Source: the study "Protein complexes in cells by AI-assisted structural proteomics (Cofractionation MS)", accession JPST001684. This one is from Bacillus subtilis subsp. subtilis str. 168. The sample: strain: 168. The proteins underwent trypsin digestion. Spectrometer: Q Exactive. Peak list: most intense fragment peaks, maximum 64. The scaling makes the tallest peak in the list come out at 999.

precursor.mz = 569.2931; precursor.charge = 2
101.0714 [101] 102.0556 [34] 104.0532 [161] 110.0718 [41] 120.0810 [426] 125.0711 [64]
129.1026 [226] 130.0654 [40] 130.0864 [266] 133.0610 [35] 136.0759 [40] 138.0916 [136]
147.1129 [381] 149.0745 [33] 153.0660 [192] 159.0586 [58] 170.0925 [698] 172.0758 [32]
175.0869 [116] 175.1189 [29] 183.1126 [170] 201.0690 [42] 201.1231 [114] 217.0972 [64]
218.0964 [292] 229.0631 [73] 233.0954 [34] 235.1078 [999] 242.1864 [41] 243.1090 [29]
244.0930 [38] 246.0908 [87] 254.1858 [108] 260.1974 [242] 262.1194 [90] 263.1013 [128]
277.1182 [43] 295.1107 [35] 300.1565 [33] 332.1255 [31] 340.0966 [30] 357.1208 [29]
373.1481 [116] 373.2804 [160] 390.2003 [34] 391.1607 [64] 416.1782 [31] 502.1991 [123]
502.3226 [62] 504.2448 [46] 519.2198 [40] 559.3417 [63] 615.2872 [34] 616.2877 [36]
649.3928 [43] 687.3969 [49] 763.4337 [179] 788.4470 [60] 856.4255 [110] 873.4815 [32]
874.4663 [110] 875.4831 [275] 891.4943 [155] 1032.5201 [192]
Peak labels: [(147.11, "y1 +K"), (260.20, "y2 +L"), (373.28, "y3 +I"), (559.34, "y5 +AD"), (687.40, "y6 +Q"), (788.45, "y7 +T"), (875.48, "y8 +S"), (263.10, "b2 +DF"), (129.10, "y1-H2O"), (130.09, "y1-NH3"), (242.19, "y2-H2O"), (332.13, "b3-H2O"), (235.11, "a2"), (300.16, "internal-ADI"), (416.18, "internal-TQAD"), (101.07, "Imm-Q"), (120.08, "Imm-F")]
Suggested sequence: DFSTQADILK (prob. 98%)
Calculated monoisotopic mass: 1136.5714 Da; Error: +0.3 ppm; Intensity explained: 45%; Bonds covered: 7 of 9; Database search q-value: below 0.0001; Stretches of unproven order: D1-F2, A6-D7
Probably mixed in: NMQNFELLK (2+, m/z 568.79): b2 246.09, y4 502.32, y5 649.39, y6 763.43, y7 891.49